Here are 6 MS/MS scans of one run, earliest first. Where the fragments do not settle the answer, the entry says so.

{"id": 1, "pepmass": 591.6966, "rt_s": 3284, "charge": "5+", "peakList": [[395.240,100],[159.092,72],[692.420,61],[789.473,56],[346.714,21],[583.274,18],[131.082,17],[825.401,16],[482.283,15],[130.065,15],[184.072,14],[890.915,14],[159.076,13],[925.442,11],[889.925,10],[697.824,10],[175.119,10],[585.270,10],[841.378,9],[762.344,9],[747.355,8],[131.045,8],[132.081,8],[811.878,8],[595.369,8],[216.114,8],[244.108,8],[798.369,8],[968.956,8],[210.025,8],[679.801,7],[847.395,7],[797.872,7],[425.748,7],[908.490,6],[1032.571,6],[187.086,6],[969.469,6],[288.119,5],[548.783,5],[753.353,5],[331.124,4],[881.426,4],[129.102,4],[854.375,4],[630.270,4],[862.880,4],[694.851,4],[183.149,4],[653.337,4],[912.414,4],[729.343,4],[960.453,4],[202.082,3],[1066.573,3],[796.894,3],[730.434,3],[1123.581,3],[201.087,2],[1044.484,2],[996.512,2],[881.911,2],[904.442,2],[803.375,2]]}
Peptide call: [+43.0058]-SAESSSHQGASPPRSSQVVGWPPIGLHR (long shot)
Explained peaks:
131.045: b1
131.082: internal AS-CO
159.076: internal AS
159.092: imm. W
175.119: y1
184.072: b2-H2O
201.087: internal AE
202.082: b2
216.114: internal GW-CO
244.108: internal GW
288.119: internal AES
331.124: b3
346.714: y6(2+)
395.240: y7(2+)
482.283: y4
595.369: y5
653.337: internal PPRSSQ
692.420: y6
789.473: y7
854.375: b17-NH3(2+)
862.880: b17(2+)
912.414: b18(2+)
1032.571: y9

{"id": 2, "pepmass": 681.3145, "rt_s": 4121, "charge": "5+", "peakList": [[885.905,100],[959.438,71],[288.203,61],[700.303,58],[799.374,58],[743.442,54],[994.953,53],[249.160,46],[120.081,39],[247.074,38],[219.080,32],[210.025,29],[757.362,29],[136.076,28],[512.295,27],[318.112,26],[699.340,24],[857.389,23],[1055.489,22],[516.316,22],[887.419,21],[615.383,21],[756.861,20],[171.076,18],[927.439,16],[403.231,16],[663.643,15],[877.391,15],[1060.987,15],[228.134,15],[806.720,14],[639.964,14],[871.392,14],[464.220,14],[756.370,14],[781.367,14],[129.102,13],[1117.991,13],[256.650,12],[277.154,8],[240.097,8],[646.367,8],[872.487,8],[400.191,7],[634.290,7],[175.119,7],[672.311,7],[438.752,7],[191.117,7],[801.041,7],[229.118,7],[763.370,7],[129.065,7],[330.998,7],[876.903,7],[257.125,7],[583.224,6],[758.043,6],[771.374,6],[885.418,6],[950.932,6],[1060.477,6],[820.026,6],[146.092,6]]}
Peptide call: GFHGDSVVQQIDMAFGNSN[+0.9840]RQEIDEDLHSR (very likely); GFHGDSVVQQIDMAFGN[+0.9840]SNRQEIDEDLHSR (long shot)
These differ only in where the modification sits.
Monoisotopic mass: 3401.5331 Da; Mass error: +0.9 ppm
Explained peaks for the leading candidate:
120.081: imm. F
175.119: y1
219.080: internal DM-CO
228.134: internal VQ
229.118: internal ID
247.074: internal DM
256.650: y4(2+)
257.125: internal QQ
318.112: internal DMA
400.191: b8(2+)
464.220: b9(2+)
512.295: y4
583.224: b6-H2O
639.964: y16(3+)
663.643: y17(3+)
672.311: a7
699.340: y11(2+)
700.303: b7
756.370: y6
756.861: y12(2+)
757.362: y12(2+) isotope
771.374: a8
781.367: b8-H2O
799.374: b8
857.389: y14(2+)
871.392: y7
876.903: y15-H2O(2+)
877.391: y15-NH3(2+)
885.905: y15(2+)
927.439: b9
950.932: y16-NH3(2+)
959.438: y16(2+)
994.953: y17(2+)
1055.489: b10
1060.477: y18(2+)
1060.987: y18(2+) isotope
1117.991: y19(2+)

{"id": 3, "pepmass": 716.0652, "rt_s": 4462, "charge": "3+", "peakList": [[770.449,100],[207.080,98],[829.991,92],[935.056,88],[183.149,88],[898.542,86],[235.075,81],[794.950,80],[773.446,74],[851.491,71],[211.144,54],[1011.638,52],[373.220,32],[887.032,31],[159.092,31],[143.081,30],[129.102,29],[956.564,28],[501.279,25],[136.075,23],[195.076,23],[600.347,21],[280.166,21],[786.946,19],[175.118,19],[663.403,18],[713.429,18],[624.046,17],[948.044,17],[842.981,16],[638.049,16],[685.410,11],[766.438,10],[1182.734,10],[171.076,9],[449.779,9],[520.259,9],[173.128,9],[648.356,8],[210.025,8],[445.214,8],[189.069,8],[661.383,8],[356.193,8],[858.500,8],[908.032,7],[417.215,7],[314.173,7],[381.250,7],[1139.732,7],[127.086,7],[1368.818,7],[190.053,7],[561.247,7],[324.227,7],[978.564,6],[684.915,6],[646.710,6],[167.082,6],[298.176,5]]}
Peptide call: M[+15.9949]SPILGYWK[+43.0058]IKGLVQPTR (very likely)
Monoisotopic mass: 2145.1769 Da; Mass error: -1.4 ppm
Explained peaks:
136.075: imm. Y
159.092: imm. W
171.076: b2-CH4SO
175.118: y1
183.149: internal PI-CO
207.080: a2
211.144: internal PI
235.075: b2
280.166: internal SPI-H2O
298.176: internal SPI
324.227: internal PIL
356.193: y3-NH3
373.220: y3
381.250: internal PILG
417.215: a4
445.214: b4
449.779: y8(2+)
501.279: y4
520.259: internal LGYW
600.347: y5
638.049: y16(3+)
684.915: y11(2+)
713.429: y6
766.438: y12(2+)
770.449: y7
794.950: y13(2+)
842.981: y14-NH3(2+)
851.491: y14(2+)
898.542: y8
908.032: y15(2+)
948.044: y16-NH3(2+)
956.564: y16(2+)
1011.638: y9
1182.734: y10
1368.818: y11

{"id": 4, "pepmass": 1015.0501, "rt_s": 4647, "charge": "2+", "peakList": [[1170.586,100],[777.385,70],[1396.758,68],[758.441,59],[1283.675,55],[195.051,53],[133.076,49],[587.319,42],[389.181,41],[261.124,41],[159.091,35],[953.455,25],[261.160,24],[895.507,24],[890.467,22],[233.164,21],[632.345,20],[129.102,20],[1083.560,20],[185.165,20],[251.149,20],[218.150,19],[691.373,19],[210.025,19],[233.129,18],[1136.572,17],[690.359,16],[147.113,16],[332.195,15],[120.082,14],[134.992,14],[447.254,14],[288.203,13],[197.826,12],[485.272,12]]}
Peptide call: LFASNVLISGMHGLGAEIAK isolated at M+1 (near certain)
Monoisotopic mass: 2027.0874 Da
Explained peaks:
120.082: imm. F
129.102: y1-H2O
147.113: y1
218.150: y2
233.164: a2
261.160: b2
332.195: b3
389.181: internal ISGM
632.345: b6
758.441: y8
895.507: y9
1083.560: y11
1170.586: y12
1283.675: y13
1396.758: y14

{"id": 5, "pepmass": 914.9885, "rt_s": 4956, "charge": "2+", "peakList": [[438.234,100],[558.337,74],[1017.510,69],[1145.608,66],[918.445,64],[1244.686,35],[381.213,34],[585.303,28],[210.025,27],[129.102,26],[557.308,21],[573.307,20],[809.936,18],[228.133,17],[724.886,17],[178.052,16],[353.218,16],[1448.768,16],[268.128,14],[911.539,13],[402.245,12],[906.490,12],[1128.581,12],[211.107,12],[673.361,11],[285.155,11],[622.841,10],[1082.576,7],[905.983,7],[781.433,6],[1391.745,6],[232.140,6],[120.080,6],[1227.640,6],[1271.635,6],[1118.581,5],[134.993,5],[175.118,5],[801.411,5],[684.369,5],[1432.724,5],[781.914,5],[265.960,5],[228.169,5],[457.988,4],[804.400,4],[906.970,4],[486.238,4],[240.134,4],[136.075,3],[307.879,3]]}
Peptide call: VQ[-17.0265]GLGFVKVNMDGVGIGR (likely)
Explained peaks:
120.080: imm. F
175.118: y1
211.107: b2
228.133: internal GLG
228.169: internal VK
232.140: y2
240.134: a3
268.128: b3
353.218: a4
381.213: b4
402.245: y4
438.234: b5
557.308: a6
558.337: y6
573.307: y11(2+)
585.303: b6
622.841: y12(2+)
673.361: y7
684.369: b7
724.886: y14(2+)
781.433: y15(2+)
804.400: y8
809.936: y16(2+)
905.983: parent-H2O(2+)
906.490: parent-H2O(2+) isotope
911.539: b9
918.445: y9
1017.510: y10
1128.581: y11-NH3
1145.608: y11
1227.640: y12-NH3
1244.686: y12
1271.635: b12
1391.745: y13
1448.768: y14

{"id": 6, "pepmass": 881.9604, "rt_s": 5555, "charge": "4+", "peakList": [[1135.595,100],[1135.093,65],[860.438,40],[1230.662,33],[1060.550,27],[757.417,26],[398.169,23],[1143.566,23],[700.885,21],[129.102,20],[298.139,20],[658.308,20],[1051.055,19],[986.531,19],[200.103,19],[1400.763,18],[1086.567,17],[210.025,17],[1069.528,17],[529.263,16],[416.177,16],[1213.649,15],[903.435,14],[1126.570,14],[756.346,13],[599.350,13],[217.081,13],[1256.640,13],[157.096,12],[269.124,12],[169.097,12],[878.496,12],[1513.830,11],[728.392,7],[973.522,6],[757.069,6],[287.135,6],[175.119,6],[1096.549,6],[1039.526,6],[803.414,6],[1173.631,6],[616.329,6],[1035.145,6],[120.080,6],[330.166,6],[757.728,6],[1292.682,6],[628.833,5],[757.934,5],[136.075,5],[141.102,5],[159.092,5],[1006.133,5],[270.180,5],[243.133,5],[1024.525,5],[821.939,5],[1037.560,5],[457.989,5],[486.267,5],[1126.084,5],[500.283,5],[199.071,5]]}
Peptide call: [+43.0058]-GVSELEVGKSNLPAESELELGLGLSLGGGAWKER (very likely)
Monoisotopic mass: 3523.8158 Da; Mass error: -0.9 ppm
Explained peaks:
129.102: internal VG-CO
141.102: internal PA-CO
157.096: internal VG
159.092: imm. W
169.097: internal PA
175.119: y1
199.071: internal SE-H2O
200.103: b2
217.081: internal SE
243.133: internal EL
269.124: b3-H2O
287.135: b3
298.139: internal PAE
330.166: internal SEL
398.169: b4-H2O
416.177: b4
529.263: b5
628.833: b12(2+)
658.308: b6
700.885: y14(2+)
728.392: y6-H2O
757.069: y22(3+)
757.417: y15(2+)
803.414: y7
821.939: y16(2+)
860.438: y8
878.496: y17(2+)
973.522: y9
986.531: y19(2+)
1051.055: y20(2+)
1060.550: y10
1086.567: y21(2+)
1126.084: y22-H2O(2+)
1126.570: y22-NH3(2+)
1135.093: y22(2+)
1135.595: y22(2+) isotope
1143.566: b11
1173.631: y11
1213.649: y12-NH3
1230.662: y12
1256.640: b12
1400.763: y14
1513.830: y15

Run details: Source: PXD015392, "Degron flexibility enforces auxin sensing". The biological source of the sample is Arabidopsis thaliana. In vitro reconstitution of auxin-triggered, SCF-TIR1-dependent ubiquitylation of the Arabidopsis AUX/IAA proteins IAA7 and IAA12, analysed by LC-MS to map ubiquitylated lysines. Related experiments use DSBU crosslinking mass spectrometry of TIR1-AUX/IAA complexes with and without auxin. In vitro ubiquitylation reactions stopped with urea, reduced and alkylated (or not), trypsin digested, desalted; C18 nano-LC 120 min gradient on Q Exactive Plus, Top10 DDA HCD; GG/LRGG remnant search. Digest: trypsin. MS used: Q Exactive Plus.